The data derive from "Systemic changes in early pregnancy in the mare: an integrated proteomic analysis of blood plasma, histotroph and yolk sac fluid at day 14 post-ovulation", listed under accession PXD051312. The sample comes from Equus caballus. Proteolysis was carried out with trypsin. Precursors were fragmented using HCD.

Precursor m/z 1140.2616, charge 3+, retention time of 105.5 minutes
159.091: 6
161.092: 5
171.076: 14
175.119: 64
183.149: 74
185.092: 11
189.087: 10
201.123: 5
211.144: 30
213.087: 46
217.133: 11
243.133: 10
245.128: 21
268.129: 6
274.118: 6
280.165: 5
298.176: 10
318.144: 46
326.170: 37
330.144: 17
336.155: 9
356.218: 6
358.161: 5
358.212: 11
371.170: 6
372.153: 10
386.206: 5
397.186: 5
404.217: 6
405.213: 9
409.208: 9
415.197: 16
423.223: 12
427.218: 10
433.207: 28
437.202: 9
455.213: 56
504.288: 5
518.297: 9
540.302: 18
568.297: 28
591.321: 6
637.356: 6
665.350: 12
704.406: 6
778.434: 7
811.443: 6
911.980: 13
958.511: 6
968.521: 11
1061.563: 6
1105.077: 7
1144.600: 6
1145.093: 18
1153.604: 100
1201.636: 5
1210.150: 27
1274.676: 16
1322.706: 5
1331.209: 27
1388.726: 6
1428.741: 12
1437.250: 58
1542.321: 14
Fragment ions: 175.12 is y1, 504.29 is y5, 591.32 is y6, 704.41 is y7, 811.44 is y15++, 911.98 is y17++, 968.52 is y18++, 1061.56 is y19++, 1105.08 is y20++, 1153.60 is y21++, 1210.15 is y22++, 1274.68 is y23++, 1331.21 is y24++, 1388.73 is y25++, 1437.25 is y26++, 1542.32 is y28++, 189.09 is b2, 336.16 is b3, 433.21 is b4, 1144.60 is y21-H2O++, 1145.09 is y21-NH3++, 1201.64 is y22-NH3++, 1322.71 is y24-NH3++, 1428.74 is y26-NH3++, 171.08 is b2-H2O, 318.14 is b3-H2O, 415.20 is b4-H2O, 161.09 is a2, 405.21 is a4, 183.15 is int PL-CO, 185.09 is int PS, 201.12 is int LS, 211.14 is int PL, 213.09 is int PD, 217.13 is int FP-CO, 243.13 is int LE, 245.13 is int FP, 274.12 is int SW, 280.17 is int LPS-H2O, 298.18 is int LPS, 326.17 is int LPD, 356.22 is int LEL, 358.16 is int DLE, 358.21 is int FPL, 371.17 is int PSW, 423.22 is int PLPD, 427.22 is int ELPS, 455.21 is int PDLE, 568.30 is int PDLEL, 665.35 is int PLPDLE, 159.09 is imm. W
Peptide matches:
1. STFPLPDLELPSWLSNGNYRVQSILSSGGKR | very high, 99%
Modifications: none | Matched intensity: 90% | Backbone bonds with an ion: 18 of 30 | Protein: GM2 activator protein (GM2A, Q3S4D6) | Organism: Equus caballus | Precursor neutral mass: 3417.763 Da